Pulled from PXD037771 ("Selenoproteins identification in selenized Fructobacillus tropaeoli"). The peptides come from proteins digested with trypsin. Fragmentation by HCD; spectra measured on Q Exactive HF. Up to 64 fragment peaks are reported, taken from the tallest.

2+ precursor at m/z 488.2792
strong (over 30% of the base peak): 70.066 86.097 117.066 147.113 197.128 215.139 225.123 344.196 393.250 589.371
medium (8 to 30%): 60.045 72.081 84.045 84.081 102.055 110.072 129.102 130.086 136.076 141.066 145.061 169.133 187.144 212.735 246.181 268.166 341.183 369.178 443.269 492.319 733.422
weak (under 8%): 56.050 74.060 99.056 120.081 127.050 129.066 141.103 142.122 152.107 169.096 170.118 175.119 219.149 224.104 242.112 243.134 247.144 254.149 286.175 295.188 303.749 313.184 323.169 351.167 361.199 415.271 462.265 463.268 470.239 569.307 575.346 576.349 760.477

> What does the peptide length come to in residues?
Length: 9 residues.

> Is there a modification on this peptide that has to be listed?
The answer is no.

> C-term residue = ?
Lysine, written K.

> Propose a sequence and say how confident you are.
1. ELGSPVFVK [0.99]

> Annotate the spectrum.
60.045,imm S
70.066,imm P
72.081,imm V
84.045,imm E-H2O
84.081,imm K-NH3
86.097,imm L/I
102.055,a1+
117.066,int. GS-CO
120.081,imm F
127.050,int. GS-H2O
129.102,y1-H2O+
130.086,y1-NH3+
145.061,int. GS
147.113,y1+
169.133,int. PV-CO
197.128,int. PV
215.139,a2+
219.149,int. VF-CO
224.104,int. GSP-H2O
225.123,b2-H2O+
242.112,int. GSP
243.134,b2+
246.181,y2+
247.144,int. VF
295.188,y5++
341.183,int. GSPV
344.196,int. PVF
369.178,b4-H2O+
393.250,y3+
492.319,y4+
589.371,y5+
733.422,y7+